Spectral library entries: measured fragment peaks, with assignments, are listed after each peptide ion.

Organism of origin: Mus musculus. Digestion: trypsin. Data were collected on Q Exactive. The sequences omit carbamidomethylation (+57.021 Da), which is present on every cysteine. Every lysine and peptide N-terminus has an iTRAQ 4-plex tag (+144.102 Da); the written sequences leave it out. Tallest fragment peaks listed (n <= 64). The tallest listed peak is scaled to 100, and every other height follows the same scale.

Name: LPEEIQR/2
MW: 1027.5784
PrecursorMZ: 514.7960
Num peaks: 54
110.071 23
145.108 26 cleaved tag
145.114 3
158.093 2 y1-NH3
161.038 1
175.119 14 y1
199.108 2 internal PE-CO
209.140 4
227.103 5 internal PE
229.101 4
230.198 9 a1
237.135 2
242.150 1 internal IQ
258.193 8 b1
268.141 1
269.124 2
286.151 5 y2-NH3
291.215 3
301.199 1
303.178 2 y2
356.145 13 internal PEE
366.159 9
386.208 9 y6++
394.154 22
399.235 2 y3-NH3
402.247 8
406.242 10
416.261 9 y3
430.243 3
441.235 3
465.228 2
469.229 7 internal PEEI
484.289 2 b3
486.255 1
493.223 2
501.313 1
517.275 7
519.325 1
535.285 15
545.305 12 y4
597.289 2 internal PEEIQ
613.332 5 b4
622.266 1
634.354 17
656.334 2 y5-H2O
674.347 7 y5
711.369 1
726.416 1 b5
753.390 2 y6-H2O
754.374 5 y6-NH3
771.400 100 y6
866.473 1
867.463 2
884.484 30
Posterior probability: 0.99

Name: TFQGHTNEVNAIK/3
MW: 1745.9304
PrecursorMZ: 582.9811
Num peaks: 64
110.071 46 imm(H)
120.081 6 imm(F)
136.076 7
145.109 29 cleaved tag
158.092 7 internal QG-CO
163.118 9
167.093 7
175.119 21
179.049 10
186.087 6 internal QG
207.138 7
216.098 10 internal TN
218.162 10 a1
228.183 7
244.093 6 internal NE
246.157 14 b1
278.175 6
291.215 100 y1
301.199 7
305.157 6
335.675 6
344.188 52
358.185 27 b5++
385.707 12
386.694 6
388.265 6
393.225 6 b2
394.712 7
399.704 25 b6-H2O++
404.299 39 y2
408.709 16 b6++
434.216 7
442.728 8
443.717 6
451.732 6
456.726 23 b7-H2O++
457.222 10 b7-NH3++
465.730 20 b7++
475.336 26 y3
499.299 8
507.250 7
513.315 6
516.255 12
517.308 6
521.247 13 b8-H2O++
521.286 16 b3
521.742 9 b8-NH3++
530.252 29 b8++
565.311 10
572.353 9 y4-NH3
574.857 6
578.306 39 b4
589.379 42 y4
599.808 6
613.806 13
687.371 13 a5
688.447 16 y5
715.364 11 b5
749.430 9
759.436 6
817.492 8 y6
931.538 9 y7
1019.522 9
1021.631 28
Posterior probability: 0.99

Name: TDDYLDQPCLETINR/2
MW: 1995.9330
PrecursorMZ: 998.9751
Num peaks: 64
110.071 3
136.075 5 imm(Y)
138.055 3
145.108 12 cleaved tag
149.603 4
149.613 9
149.646 9
149.656 5
158.093 3 y1-NH3
175.119 19 y1
218.162 13 a1
228.181 3
230.095 5 internal PC-CO
246.127 3
246.157 10 b1
258.090 12 internal PC
272.134 9 y2-NH3
280.164 5
289.162 5 y2
291.214 11
348.236 24
361.183 26 b2
369.122 8
371.175 8 internal PCL
378.210 3
386.149 3 internal QPC
402.246 5 y3
405.257 8
409.279 3
434.252 19
454.213 5
476.211 100 b3
486.202 3
499.335 5
500.217 8 internal PCLE
503.294 13 y4
561.349 7
569.322 4
583.253 4
597.315 4
600.280 3
601.264 5 internal PCLET
611.281 12 a4
632.337 4 y5
638.287 3
639.275 28 b4
724.365 4 a5
752.358 6 b5
801.885 3
848.720 3
867.388 17 b6
884.412 4
905.452 4 y7
956.620 6
982.592 6
995.443 6 b7
1002.503 24 y8
1112.546 4 y9-H2O
1113.542 18 y9-NH3
1130.562 21 y9
1245.590 7 y10
1358.665 5 y11
1359.688 3
1567.412 3
Posterior probability: 0.99